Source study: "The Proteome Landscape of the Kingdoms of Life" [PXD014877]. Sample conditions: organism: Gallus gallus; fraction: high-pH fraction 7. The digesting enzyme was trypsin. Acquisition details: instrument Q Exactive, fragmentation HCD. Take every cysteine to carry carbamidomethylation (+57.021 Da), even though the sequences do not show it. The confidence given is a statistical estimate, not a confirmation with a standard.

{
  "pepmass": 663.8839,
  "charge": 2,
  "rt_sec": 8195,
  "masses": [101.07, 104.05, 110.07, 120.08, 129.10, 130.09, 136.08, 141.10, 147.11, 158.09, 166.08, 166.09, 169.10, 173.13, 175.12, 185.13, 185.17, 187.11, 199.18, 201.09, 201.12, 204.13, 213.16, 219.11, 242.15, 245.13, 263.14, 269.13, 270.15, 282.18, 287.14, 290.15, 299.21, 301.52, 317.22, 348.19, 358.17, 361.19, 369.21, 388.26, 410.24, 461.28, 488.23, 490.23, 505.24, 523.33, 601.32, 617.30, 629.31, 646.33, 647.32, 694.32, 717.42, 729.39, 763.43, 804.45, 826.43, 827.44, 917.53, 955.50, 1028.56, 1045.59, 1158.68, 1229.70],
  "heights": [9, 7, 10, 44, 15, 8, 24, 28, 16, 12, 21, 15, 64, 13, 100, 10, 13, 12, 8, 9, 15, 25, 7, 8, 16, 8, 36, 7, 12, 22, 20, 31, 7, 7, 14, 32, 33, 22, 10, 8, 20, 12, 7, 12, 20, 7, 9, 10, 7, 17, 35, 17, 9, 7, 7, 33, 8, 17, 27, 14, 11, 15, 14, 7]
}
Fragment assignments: 169.10 (b2), 804.45 (y8), 141.10 (a2), 917.53 (y9), 204.13 (y2), 282.18 (b3), 410.24 (b4), 147.11 (y1), 242.15 (int AIG), 129.10 (y1-H2O), 1045.59 (y10), 1158.68 (y11), 317.22 (y3), 187.11 (y2-NH3), 1028.56 (y10-NH3), 101.07 (imm(Q)), 717.42 (y7), 826.43 (b8), 388.26 (y4), 130.09 (y1-NH3), 523.33 (b5), 299.21 (y3-H2O)
Peptide: PALQLSTDLAIGK (secure)
PTMs: none; Molecular formula: C59H103N15O19; Precursor mass error: -1.7 ppm; Share of listed intensity explained: 35%; Bonds covered: 10 of 12; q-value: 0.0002; Organism: Gallus gallus; Precursor neutral mass: 1325.753 Da